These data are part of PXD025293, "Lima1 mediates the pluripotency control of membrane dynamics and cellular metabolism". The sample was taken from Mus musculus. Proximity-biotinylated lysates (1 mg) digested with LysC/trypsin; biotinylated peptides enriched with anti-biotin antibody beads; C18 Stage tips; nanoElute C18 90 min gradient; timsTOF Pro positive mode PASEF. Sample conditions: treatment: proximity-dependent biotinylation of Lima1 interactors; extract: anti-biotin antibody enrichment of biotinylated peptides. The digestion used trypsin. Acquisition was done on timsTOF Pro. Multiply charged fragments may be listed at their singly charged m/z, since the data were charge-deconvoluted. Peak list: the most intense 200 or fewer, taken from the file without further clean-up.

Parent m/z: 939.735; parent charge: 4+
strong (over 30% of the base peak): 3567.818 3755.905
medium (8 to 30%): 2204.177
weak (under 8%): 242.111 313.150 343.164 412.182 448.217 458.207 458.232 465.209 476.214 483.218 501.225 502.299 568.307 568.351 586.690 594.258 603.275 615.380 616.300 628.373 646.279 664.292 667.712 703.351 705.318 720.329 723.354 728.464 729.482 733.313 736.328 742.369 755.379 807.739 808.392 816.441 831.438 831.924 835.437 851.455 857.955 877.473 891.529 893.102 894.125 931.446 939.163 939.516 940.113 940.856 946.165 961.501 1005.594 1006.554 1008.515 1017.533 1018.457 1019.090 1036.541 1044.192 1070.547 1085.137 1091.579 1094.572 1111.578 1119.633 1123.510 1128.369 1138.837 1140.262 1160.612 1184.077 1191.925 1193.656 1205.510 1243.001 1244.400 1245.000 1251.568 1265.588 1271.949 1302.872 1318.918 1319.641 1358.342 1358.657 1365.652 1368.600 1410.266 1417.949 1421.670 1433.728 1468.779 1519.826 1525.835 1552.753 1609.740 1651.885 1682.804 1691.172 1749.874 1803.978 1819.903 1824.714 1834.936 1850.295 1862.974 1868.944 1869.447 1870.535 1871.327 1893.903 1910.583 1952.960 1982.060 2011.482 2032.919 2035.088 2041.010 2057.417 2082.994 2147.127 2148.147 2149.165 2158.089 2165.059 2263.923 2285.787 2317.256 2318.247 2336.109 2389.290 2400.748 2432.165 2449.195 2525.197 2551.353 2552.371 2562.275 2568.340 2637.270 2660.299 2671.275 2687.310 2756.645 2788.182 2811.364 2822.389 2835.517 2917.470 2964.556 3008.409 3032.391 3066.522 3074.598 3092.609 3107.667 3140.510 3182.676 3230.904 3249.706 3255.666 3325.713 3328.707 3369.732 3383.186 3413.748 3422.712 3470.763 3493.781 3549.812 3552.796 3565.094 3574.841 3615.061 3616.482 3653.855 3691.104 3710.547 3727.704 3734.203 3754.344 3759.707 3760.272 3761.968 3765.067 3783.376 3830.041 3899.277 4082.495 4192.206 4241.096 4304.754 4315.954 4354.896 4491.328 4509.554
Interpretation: TSPGSAYQEGGGLYALGLIHANHGGDIIDYLLNQLK
ID confidence: 90%
Mods: none
Bonds covered: 19 of 35
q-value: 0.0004
From protein: 26S proteasome non-ATPase regulatory subunit 1 (Psmd1, Q3TXS7)
Organism: Mus musculus
Observed mass: 3754.911 Da
Order not shown by the fragments: T1-S2, S5-A6, G10-L13, I19-I27, N33-K36
Explained peaks:
242.11 SPG internal
313.15 PGSA internal
343.16 b4
412.18 b5-H2O
476.21 PGSAY internal
483.22 b6-H2O
501.23 b6
502.30 y4
615.38 y5
646.28 b7-H2O
664.29 b7
728.46 y6
891.53 y7
1006.55 y8
1017.53 y18 2+
1119.63 y9
1368.60 b14
1609.74 b17
2204.18 y20
2317.26 y21
2318.25 y21 isotope
2551.35 y23
2552.37 y23 isotope
2637.27 b27
2835.52 y27
2964.56 y28
3074.60 y29-H2O
3092.61 y29
3255.67 y30
3413.75 y32
3470.76 y33
3549.81 y34-H2O
3567.82 y34
3755.91 precursor